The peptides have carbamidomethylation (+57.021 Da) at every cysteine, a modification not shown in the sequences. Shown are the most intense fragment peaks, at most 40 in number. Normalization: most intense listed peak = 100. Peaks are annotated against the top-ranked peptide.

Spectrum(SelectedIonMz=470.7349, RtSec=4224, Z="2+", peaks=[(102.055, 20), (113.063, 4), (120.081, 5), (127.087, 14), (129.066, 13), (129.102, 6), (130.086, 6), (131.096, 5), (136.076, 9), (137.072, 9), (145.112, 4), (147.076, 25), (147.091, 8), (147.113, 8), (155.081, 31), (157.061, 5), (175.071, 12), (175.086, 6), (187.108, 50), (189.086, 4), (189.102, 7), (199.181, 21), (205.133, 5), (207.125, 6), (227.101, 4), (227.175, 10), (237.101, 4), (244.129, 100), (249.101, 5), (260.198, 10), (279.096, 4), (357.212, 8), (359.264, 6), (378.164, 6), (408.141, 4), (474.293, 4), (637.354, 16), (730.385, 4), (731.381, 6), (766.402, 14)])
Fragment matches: 102.055 [Imm-E], 129.102 [y1-H2O+], 130.086 [y1-NH3+], 136.076 [Imm-Y], 147.076 [a2+], 147.113 [y1+], 157.061 [b2-H2O+], 175.071 [b2+], 260.198 [y2+], 359.264 [y3+], 378.164 [int YDV], 408.141 [int EYD], 474.293 [y4+], 637.354 [y5+], 766.402 [y6+]
Top candidate: SSEYDVIK, very high
Mods: none | Formula: C41H65N9O16 | Explained intensity: 31% | Order taken from the database: none

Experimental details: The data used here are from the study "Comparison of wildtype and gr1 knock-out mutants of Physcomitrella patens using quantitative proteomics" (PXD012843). The origin of the sample is Physcomitrium patens. The sample: material: protonema; treatment: high light; time: 1 h; mixed genotypes: wild type background (plastid roGFP2 sensor line) and gr1 knockout. Cleavage enzyme: trypsin. Run on Q Exactive, fragmented with HCD.